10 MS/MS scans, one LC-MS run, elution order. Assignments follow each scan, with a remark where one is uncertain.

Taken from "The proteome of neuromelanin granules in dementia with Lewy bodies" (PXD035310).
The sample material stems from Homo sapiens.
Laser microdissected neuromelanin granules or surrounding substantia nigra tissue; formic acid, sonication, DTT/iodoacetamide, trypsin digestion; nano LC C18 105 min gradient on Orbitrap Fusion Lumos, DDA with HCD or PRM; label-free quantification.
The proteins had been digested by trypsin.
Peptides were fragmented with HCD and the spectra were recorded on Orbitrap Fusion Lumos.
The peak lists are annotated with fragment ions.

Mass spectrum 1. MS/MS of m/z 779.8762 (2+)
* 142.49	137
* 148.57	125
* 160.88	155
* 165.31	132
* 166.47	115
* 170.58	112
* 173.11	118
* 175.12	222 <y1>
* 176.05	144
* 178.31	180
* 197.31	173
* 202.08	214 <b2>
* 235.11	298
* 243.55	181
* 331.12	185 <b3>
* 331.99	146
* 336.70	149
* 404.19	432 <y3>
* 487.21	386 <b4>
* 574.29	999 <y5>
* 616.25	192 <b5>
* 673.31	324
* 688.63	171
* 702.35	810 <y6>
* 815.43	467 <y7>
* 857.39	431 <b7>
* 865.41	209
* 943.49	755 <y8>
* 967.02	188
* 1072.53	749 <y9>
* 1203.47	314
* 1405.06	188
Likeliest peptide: SNEK[Formyl]EQLQGLNDR
Confidence: probable, 90%
Modifications: formylation on K4 | Error: -0.3 ppm | Bond coverage: 9 of 12 | Taxon: Homo sapiens | Neutral mass: 1557.738 Da | Residues the ladder does not order: S1-N2, G9-L10, N11-D12

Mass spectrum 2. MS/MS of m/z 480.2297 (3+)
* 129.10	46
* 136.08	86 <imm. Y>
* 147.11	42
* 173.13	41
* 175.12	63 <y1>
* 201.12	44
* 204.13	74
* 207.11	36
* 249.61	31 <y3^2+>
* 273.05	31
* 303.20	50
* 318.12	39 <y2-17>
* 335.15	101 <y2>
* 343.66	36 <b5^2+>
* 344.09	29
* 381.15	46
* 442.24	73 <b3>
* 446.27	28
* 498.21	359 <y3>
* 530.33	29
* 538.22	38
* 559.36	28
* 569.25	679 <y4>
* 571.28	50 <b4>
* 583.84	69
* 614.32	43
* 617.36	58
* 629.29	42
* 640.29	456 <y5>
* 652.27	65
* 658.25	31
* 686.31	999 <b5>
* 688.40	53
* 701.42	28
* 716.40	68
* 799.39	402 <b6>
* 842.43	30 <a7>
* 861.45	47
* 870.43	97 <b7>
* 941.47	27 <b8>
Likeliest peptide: [Carbamidomethyl]-RLDEDLAAYC[Carbamidomethyl]R
Confidence: uncertain, 50%
Other candidates: RLD[Carbamidomethyl]EDLAAYC[Carbamidomethyl]R [outside chance, 10%]; other [uncertain, 40%]
Neutral mass: 1437.667 Da

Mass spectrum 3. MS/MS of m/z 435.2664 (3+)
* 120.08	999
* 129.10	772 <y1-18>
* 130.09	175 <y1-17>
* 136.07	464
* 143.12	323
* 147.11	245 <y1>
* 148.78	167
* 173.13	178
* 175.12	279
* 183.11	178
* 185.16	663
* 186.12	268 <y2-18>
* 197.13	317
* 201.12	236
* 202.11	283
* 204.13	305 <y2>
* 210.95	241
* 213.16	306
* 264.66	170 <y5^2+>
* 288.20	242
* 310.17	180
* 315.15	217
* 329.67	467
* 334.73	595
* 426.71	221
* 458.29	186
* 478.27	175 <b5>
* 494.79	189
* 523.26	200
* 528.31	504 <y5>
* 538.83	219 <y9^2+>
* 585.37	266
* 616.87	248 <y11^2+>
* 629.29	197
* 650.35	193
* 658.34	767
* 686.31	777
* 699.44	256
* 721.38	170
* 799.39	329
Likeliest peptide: AGVHIK[Carbamidomethyl]LPNLGK
Confidence: uncertain, 60%
Other candidates: AGVH[Carbamidomethyl]IKLPNLGK [outside chance, 10%]; other [outside chance, 30%]
Neutral mass: 1302.777 Da

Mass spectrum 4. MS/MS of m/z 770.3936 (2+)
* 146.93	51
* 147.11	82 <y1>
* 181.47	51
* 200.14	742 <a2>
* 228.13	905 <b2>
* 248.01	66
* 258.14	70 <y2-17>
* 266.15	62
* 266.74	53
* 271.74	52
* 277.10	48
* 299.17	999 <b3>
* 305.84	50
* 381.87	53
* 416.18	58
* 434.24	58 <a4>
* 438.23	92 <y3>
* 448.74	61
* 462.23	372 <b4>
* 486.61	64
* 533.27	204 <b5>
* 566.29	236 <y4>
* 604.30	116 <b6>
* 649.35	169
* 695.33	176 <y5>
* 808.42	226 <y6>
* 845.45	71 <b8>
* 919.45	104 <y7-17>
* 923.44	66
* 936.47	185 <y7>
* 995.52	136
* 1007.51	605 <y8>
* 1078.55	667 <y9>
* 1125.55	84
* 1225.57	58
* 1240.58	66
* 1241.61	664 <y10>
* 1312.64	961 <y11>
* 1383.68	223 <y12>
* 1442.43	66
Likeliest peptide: [Carbamidomethyl]-VAAYAAQLEQYQK
Confidence: probable, 90%
Modifications: carbamidomethylation on the N-terminus | Error: -0.2 ppm | Bond coverage: 11 of 12 | Taxon: Homo sapiens | Neutral mass: 1538.773 Da | Residues the ladder does not order: Y11-Q12

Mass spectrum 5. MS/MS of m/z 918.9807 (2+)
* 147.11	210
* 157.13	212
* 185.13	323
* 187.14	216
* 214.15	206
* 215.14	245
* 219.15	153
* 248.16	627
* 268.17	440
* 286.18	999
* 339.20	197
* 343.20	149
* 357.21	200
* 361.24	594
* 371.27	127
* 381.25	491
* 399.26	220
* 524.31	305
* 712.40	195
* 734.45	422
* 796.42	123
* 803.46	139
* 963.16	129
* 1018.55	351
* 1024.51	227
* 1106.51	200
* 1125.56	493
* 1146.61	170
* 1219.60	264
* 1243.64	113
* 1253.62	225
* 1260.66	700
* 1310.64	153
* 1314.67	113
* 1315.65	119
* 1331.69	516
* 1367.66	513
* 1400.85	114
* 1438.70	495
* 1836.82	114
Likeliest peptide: unknown
Neutral mass: 1835.947 Da

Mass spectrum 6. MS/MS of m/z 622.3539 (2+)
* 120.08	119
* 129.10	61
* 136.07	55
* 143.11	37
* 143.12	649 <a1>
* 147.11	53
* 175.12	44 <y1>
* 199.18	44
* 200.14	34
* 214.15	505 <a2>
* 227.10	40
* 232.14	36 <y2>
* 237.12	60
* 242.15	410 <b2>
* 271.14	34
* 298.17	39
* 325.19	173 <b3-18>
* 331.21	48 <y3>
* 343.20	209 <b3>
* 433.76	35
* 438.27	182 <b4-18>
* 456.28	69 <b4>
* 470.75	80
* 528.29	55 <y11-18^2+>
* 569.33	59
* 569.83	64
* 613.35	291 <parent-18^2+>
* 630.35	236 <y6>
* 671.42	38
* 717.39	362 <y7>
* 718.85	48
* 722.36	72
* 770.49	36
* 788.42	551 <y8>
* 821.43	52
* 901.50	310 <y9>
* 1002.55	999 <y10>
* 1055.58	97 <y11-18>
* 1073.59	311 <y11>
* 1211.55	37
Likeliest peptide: [Carbamidomethyl]-IATLASGLEVGR
Confidence: favoured, 80%
Other candidates: other [outside chance, 20%]
Neutral mass: 1242.693 Da

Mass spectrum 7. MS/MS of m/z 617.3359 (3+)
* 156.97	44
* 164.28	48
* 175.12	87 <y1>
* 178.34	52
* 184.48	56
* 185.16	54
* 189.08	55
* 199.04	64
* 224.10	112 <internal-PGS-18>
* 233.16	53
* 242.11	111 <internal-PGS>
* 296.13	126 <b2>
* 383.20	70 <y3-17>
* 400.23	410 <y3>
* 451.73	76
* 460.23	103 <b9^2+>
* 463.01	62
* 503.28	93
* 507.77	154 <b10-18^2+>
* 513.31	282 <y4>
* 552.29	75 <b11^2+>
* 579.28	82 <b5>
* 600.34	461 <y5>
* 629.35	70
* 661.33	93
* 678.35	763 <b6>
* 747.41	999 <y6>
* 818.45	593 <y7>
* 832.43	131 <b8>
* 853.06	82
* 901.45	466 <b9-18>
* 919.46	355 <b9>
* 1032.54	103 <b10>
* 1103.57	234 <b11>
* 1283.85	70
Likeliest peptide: TH[Carbamidomethyl]PSVVPGSIAFSLPQR
Confidence: outside chance, 35%
Other candidates: [Carbamidomethyl]-THPSVVPGSIAFSLPQR [outside chance, 35%]; other [outside chance, 30%]
Neutral mass: 1848.986 Da

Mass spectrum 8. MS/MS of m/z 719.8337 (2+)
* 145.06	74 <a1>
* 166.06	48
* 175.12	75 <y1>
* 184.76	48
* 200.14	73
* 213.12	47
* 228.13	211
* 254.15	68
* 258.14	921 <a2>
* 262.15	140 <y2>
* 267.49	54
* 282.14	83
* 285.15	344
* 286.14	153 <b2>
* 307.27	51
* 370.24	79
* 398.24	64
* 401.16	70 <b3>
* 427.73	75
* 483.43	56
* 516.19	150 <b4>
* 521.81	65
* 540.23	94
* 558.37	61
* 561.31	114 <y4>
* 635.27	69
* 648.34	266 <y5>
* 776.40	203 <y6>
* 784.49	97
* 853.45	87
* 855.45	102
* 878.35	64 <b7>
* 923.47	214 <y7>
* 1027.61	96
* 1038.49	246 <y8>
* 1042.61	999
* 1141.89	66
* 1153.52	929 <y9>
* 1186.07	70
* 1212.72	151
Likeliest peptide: [Carbamidomethyl]-DLDDFQSWLSR
Confidence: uncertain, 60%
Other candidates: D[Carbamidomethyl]LDDFQSWLSR [outside chance, 10%]; other [outside chance, 30%]
Neutral mass: 1437.653 Da

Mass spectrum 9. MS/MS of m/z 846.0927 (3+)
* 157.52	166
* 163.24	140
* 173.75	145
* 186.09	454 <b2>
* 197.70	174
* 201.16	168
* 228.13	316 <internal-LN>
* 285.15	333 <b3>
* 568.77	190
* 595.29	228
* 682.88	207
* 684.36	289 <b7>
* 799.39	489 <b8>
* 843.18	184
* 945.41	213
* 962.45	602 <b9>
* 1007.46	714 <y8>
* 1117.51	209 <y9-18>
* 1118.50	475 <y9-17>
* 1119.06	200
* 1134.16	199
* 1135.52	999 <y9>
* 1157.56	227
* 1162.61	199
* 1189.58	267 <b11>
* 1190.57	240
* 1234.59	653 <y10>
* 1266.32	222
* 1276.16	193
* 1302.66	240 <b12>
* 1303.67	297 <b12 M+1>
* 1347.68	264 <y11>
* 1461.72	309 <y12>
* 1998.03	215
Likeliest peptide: [Carbamidomethyl]-AGVLSQADYLNLVQC[Carbamidomethyl]ETLEDLK
Confidence: outside chance, 35%
Other candidates: other [favoured, 65%]
Neutral mass: 2535.256 Da

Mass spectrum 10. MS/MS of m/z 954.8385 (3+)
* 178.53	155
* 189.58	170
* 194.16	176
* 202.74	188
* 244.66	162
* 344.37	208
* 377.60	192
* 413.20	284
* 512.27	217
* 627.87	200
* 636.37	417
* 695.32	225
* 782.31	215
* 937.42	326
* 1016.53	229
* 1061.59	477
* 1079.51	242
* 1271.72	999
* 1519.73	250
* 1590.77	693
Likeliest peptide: none found
Neutral mass: 2861.494 Da